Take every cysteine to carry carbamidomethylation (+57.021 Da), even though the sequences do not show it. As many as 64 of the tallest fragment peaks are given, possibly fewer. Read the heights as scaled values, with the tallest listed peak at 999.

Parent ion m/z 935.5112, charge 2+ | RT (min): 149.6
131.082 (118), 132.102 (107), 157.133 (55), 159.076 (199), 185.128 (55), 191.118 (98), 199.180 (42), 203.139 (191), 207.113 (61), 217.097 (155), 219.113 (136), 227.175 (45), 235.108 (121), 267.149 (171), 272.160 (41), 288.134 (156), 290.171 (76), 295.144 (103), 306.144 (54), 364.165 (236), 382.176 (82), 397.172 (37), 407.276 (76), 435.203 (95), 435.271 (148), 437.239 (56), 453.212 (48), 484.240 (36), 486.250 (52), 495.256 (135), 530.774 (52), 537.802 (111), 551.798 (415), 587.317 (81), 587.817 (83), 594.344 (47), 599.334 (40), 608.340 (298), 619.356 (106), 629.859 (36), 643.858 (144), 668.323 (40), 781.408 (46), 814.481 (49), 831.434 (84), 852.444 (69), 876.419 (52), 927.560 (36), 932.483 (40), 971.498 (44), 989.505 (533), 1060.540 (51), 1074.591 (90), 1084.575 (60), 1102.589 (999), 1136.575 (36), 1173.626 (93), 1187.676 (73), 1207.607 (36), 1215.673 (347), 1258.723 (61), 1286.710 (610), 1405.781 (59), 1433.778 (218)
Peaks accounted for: 132.102 -> y1, 203.139 -> y2, 290.171 -> y3, 437.239 -> y4, 227.175 -> b2, 435.271 -> b4, 619.356 -> b6, 831.434 -> b8, 932.483 -> b9, 989.505 -> b10, 495.256 -> b10²⁺, 1102.589 -> b11, 551.798 -> b11²⁺, 1215.673 -> b12, 608.340 -> b12²⁺, 1286.710 -> b13, 643.858 -> b13²⁺, 1433.778 -> b14, 185.128 -> y2-H2O, 272.160 -> y3-H2O, 971.498 -> b10-H2O, 486.250 -> b10-H2O²⁺, 1084.575 -> b11-H2O, 599.334 -> b12-H2O²⁺, 199.180 -> a2, 407.276 -> a4, 1074.591 -> a11, 1187.676 -> a12, 1258.723 -> a13, 1405.781 -> a14, 131.082 -> TG-CO internal, 159.076 -> TG internal, 191.118 -> AF-CO internal, 207.113 -> FS-CO internal, 217.097 -> FS-H2O internal, 219.113 -> AF internal, 235.108 -> FS internal, 267.149 -> FF-CO internal, 288.134 -> FSA-H2O internal, 295.144 -> FF internal, 306.144 -> FSA internal, 364.165 -> FFS-H2O internal, 382.176 -> FFS internal, 397.172 -> PSPD internal, 453.212 -> AFFS internal, 484.240 -> PDTGL internal
What it could be:
#1 LLAHPSPDTGLLAFFSAL 0.99
Modified residues: none
Precursor error: +2.3 ppm
Intensity explained: 87%
Backbone bonds with an ion: 13 of 17
Taxon: Dicentrarchus labrax
Order not fixed by the main ion series: A3-H4, P5-S6, P7-D8

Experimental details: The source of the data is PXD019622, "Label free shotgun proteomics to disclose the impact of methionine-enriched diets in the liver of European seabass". The sample under study is from Dicentrarchus labrax. The sample: material: liver; time: 85 days of feeding. Proteins were proteolysed with trypsin. Spectra from Q Exactive.